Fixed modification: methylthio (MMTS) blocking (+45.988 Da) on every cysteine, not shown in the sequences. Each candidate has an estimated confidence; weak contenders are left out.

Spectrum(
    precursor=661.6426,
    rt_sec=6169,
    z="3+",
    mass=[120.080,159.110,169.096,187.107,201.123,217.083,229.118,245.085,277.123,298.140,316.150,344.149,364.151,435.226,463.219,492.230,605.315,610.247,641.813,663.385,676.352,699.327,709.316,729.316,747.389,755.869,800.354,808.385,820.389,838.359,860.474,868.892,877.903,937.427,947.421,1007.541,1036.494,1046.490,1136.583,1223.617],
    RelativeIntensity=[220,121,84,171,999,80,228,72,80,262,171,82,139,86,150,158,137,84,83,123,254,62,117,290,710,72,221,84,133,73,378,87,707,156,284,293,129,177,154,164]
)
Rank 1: DLDEIDHVVFAGNQEN[-17.0265]GK
P(correct): 25%
Not ruled out: DLDEIDHVVFAGN[-17.0265]QENGK (prob. 25%); DLDEIDHVVFAGNQ[-17.0265]ENGK (prob. 10%); anything else (prob. 40%)
The site of the modification is ambiguous.
Precursor neutral mass: 1981.906 Da
Ion assignments (top candidate): immonium F at 120.080, y2-NH3+ at 187.107, a2+ at 201.123, b2+ at 229.118, a3+ at 316.150, b3+ at 344.149, y12++ at 641.813, y13++ at 699.327, y7+ at 729.316, y14++ at 755.869, y8+ at 800.354, y15++ at 820.389, b7+ at 838.359, y16-H2O++ at 868.892, y16++ at 877.903, b8+ at 937.427, y9+ at 947.421, b9+ at 1036.494, y10+ at 1046.490

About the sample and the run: Source species: Heligmosomoides polygyrus bakeri. The study compares the excretory-secretory proteins of Heligmosomoides polygyrus bakeri fourth-stage larvae, males and females, that developed in mice with dextran sulphate sodium-induced colitis or in untreated control mice. Larvae were collected six days after infection, cultured by sex, and their secreted proteins identified by LC-MS/MS. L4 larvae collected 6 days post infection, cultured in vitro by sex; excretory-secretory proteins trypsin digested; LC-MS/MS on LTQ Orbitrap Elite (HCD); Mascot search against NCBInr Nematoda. Sample details: material: excretory-secretory products; time: L4 stage (6 days post infection). Peptides were produced with trypsin as the protease. The instrument in this experiment was LTQ Orbitrap Elite.